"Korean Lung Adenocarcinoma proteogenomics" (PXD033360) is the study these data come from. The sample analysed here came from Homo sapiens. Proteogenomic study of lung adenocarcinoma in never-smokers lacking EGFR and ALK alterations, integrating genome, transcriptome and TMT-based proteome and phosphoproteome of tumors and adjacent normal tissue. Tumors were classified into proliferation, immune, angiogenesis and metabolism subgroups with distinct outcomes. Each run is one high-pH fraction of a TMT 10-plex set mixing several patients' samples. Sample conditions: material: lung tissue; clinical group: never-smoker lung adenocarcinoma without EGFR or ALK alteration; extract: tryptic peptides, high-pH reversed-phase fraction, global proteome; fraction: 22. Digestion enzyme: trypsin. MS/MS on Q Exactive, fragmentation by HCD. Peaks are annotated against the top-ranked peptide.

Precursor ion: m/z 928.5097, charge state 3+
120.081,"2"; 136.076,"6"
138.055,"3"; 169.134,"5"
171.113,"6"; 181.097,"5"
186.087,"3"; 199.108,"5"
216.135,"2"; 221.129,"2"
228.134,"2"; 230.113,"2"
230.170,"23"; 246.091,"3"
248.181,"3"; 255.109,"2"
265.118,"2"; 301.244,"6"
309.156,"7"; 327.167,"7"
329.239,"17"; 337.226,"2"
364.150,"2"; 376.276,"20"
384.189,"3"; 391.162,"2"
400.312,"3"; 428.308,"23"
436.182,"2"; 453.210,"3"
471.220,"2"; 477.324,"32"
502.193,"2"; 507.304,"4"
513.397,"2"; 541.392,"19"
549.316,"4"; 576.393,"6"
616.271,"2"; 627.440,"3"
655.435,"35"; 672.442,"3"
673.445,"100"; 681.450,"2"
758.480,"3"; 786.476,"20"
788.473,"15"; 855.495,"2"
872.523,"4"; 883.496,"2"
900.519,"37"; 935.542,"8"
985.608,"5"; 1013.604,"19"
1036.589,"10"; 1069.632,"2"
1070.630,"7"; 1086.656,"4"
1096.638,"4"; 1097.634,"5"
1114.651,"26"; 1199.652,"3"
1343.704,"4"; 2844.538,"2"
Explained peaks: [(376.276, "y1+"), (477.324, "y2+"), (576.393, "y3+"), (673.445, "y4+"), (337.226, "y4++"), (788.473, "y5+"), (935.542, "y6+"), (1036.589, "y7+"), (1199.652, "y8+"), (1343.704, "y10+"), (329.239, "b1+"), (428.308, "b2+"), (541.392, "b3+"), (655.435, "b4+"), (786.476, "b5+"), (900.519, "b6+"), (1013.604, "b7+"), (1114.651, "b8+"), (883.496, "b6-NH3+"), (1096.638, "b8-H2O+"), (1097.634, "b8-NH3+"), (301.244, "a1+"), (400.312, "a2+"), (513.397, "a3+"), (627.440, "a4+"), (758.480, "a5+"), (872.523, "a6+"), (985.608, "a7+"), (1086.656, "a8+"), (171.113, "internal TP-CO"), (181.097, "internal TP-H2O"), (186.087, "internal QG"), (199.108, "internal TP"), (228.134, "internal LN"), (230.113, "internal TQ"), (246.091, "internal NM"), (265.118, "internal YT"), (309.156, "internal PTQ-H2O"), (327.167, "internal PTQ"), (364.150, "internal TFD"), (384.189, "internal PTQG"), (436.182, "internal QGSY"), (471.220, "internal PTQGS"), (120.081, "immonium F"), (136.076, "immonium Y"), (230.170, "intact tag")]
Call: (tmt)-VVLNMNLTPTQGSYTFDPVTK(tmt) (0.99)
PTMs: a TMT 6/10/11-plex tag on the N-terminus and a TMT 6/10/11-plex tag on K21 | Formula: C120[13C]8H205N27[15N]2O37S | Error: +3.3 ppm | Matched intensity: 91% | Cleavages seen: 17 of 20 | Protein match: AP-3 complex subunit mu-1 (AP3M1, Q9Y2T2) | Taxon: Homo sapiens | Measured neutral mass: 2782.507 Da | Order not fixed by the main ion series: P9-Q11, G12-S13